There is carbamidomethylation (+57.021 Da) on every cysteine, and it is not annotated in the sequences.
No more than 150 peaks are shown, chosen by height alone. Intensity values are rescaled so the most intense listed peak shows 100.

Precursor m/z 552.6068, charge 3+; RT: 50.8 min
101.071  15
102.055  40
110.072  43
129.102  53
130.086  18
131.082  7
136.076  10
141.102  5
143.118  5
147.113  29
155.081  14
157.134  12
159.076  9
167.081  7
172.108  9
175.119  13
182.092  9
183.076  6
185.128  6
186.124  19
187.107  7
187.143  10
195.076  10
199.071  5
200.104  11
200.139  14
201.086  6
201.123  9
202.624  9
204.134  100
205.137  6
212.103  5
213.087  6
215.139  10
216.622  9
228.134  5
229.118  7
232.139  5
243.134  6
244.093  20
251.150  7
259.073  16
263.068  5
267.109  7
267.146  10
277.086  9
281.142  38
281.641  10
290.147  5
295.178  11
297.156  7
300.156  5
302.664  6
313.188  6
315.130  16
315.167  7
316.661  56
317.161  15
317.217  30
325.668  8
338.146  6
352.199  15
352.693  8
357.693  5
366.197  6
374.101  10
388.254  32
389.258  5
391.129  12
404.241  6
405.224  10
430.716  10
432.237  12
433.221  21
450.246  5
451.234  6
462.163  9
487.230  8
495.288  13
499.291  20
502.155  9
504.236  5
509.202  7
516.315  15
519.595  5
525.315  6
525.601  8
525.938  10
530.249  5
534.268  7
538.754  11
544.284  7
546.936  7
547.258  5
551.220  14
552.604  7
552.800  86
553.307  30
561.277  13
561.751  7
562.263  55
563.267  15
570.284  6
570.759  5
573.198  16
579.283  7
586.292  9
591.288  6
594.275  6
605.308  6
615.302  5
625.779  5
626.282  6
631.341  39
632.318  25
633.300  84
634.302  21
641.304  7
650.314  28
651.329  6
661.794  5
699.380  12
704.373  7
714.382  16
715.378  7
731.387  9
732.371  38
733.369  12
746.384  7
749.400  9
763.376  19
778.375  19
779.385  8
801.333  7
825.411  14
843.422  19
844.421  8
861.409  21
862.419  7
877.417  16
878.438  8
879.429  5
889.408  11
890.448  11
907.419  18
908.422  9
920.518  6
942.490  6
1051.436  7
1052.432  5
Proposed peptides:
#1 QALHEAVEM(ox)DQAIGK (0.99)
Matched intensity: 66%
Assigned peaks:
ion	m/z
y2	204.134
b6-NH3	633.300
b6-H2O^2+	316.661
b5-NH3	562.263
y1-H2O	129.102
H immonium	110.072
E immonium	102.055
y6	631.341
b5-H2O^2+	281.142
b7-NH3	732.371
y4	388.254
y3	317.217
y1	147.113
b6-H2O	632.318
b6-NH3 iso1	634.302
b8-NH3	861.409
b4-NH3	433.221
int(DQ)	244.093
y5-NH3	499.291
y8-CH4SO	843.422
y7	778.375
y2-H2O	186.124
y8	907.419
y1-NH3	130.086
int(EM(ox)-H2O)	259.073
y7-CH4SO	714.382
int(DQA)	315.130
b6-H2O^2+ iso1	317.161
b5-NH3 iso1	563.267
a1	101.071
y5	516.315
b5-H2O	561.277
b4-H2O	432.237
b7-NH3 iso1	733.369
int(M(ox)DQ)	391.129
int(AL-CO)	157.134
b2	200.104
b3-H2O	295.178
y8-H2O	889.408
b5-H2O^2+ iso1	281.641
b8-H2O^2+	430.716
a2	172.108
int(M(ox)DQA)	462.163
int(EM(ox))	277.086
b7-H2O	731.387
b4-H2O^2+	216.622
int(VE-CO)	201.123
b7	749.400
y8 iso1	908.422
b2-H2O	182.092
y7 iso1	779.385
b8	878.438
y8-CH4SO iso1	844.421
b6^2+	325.668
b8-NH3 iso1	862.419
b5	579.283
parent^3+	552.604
y2-NH3	187.107
int(VE)	229.118
int(HE)	267.109
parent-NH3^3+	546.936
int(LH)	251.150
b10-H2O^2+	561.751
int(AL)	185.128
b7-H2O^2+	366.197
b11-H2O^2+ iso1	626.282
int(HEA)	338.146
b2-NH3	183.076
b3	313.188
y9-CH4SO	942.490
int(EA)	201.086
y2 iso1	205.137
b10^2+	570.759
y4 iso1	389.258
b9-H2O^2+	504.236
int(M(ox)D)	263.068
int(EAV)	300.156
b5^2+	290.147
b11-H2O^2+	625.779
b4	450.246
b12-NH3^2+	661.794

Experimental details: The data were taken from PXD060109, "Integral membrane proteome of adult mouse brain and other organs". Species: Mus musculus. Experimental condition: genotype: wild type; material: kidney; extract: integral membrane fraction (carbonate-extracted); time: adult. Protease: trypsin.